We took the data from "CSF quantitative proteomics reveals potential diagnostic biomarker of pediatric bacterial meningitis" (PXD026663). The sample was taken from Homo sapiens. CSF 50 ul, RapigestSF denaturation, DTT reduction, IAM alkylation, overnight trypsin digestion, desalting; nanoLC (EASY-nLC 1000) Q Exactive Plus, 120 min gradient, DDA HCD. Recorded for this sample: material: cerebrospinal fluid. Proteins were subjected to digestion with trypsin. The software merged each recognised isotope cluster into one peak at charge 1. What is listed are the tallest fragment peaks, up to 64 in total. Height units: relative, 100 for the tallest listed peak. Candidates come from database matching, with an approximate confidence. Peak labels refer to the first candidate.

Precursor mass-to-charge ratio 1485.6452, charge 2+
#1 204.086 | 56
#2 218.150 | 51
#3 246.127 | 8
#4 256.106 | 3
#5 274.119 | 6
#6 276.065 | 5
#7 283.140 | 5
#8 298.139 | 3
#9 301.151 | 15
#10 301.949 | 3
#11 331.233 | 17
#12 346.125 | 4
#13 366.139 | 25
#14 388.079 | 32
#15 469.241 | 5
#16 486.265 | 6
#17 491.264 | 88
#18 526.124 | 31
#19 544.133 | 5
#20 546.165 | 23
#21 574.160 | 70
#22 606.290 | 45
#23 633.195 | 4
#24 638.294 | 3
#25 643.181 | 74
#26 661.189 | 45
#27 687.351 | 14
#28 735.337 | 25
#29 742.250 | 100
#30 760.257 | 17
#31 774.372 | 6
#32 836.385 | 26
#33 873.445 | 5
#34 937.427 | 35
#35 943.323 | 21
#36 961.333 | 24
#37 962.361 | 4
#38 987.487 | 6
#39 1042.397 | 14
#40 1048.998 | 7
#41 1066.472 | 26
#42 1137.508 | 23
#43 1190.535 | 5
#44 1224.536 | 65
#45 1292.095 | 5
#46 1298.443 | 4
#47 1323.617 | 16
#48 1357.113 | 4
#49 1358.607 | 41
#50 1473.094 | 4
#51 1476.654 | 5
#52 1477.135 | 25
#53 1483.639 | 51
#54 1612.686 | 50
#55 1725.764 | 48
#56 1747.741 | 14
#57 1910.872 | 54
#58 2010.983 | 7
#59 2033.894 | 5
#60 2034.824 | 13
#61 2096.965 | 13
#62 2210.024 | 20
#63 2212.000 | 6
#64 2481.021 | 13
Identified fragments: y2 (218.15), y3 (331.23), y4 (491.26), y5 (606.29), y6 (735.34), y7 (836.39), y8 (937.43), y9 (1066.47), y10 (1137.51), y11 (1224.54), y12 (1323.62), y13 (1483.64), y14 (1612.69), y15 (1725.76), y17 (1910.87), y19 (2096.97), y19^2 (1049.00), y23^2 (1292.10), b3 (388.08), b4 (574.16), b5 (661.19), b6 (760.26), b8 (961.33), b12 (1358.61), y22-NH3^2 (1190.54), b5-H2O (643.18), b6-H2O (742.25), b8-H2O (943.32), b9-H2O (1042.40), a4 (546.17), a5 (633.20), precursor-H2O^2 (1476.65), precursor-NH3^2 (1477.14), internal-WS-H2O (256.11), internal-WS (274.12), internal-DC(cam) (276.07), internal-SVN-H2O (283.14), internal-SVN (301.15), internal-TED (346.13)
Candidate sequences:
1. C(pyrocam)DEWSVNSVGKIEC(cam)VSAETTEDC(cam)IAK	0.70
Neutral mass: 2969.276 Da